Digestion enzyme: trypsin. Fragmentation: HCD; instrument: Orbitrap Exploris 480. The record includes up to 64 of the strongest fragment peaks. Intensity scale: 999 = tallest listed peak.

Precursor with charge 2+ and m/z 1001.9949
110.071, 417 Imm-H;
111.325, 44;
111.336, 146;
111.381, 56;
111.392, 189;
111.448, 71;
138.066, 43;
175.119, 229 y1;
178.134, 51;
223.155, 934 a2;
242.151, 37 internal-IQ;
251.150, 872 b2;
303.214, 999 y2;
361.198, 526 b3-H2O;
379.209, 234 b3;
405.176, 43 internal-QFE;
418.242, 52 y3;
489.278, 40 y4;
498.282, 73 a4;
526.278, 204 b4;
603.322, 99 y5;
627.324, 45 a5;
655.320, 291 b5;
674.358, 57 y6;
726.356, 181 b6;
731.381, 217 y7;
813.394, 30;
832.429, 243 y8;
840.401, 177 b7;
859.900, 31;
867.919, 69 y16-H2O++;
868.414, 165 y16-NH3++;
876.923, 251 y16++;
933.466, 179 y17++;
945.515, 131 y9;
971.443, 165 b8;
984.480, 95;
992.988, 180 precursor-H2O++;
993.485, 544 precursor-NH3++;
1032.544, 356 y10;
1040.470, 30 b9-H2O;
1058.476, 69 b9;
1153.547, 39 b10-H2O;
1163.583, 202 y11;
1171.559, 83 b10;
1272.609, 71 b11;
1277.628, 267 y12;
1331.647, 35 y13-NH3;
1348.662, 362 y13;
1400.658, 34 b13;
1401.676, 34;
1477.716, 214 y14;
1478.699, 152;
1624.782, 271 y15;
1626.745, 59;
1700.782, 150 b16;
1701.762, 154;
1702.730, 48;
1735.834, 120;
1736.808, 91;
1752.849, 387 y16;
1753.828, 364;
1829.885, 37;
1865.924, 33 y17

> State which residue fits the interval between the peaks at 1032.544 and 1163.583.
Delta = 131.039; match: methionine (M) (residue mass 131.040).

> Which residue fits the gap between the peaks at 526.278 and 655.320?
The peaks are 129.042 apart, matching glutamate (E) with residue mass 129.043.

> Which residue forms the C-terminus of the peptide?
Arginine, symbol R.

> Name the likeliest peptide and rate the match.
HIQFEANMSLTGANADKR
P(correct): 99%

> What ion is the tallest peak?
m/z: 303.214 | Ion: y2 | Description: the last 2 residues (KR), charge 1+

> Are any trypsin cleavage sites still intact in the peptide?
Missed sites: 1, after K17.

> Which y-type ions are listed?
y1, y2, y3, y4, y5, y6, y7, y8, y9, y10, y11, y12, y13, y14, y15, y16 and y17.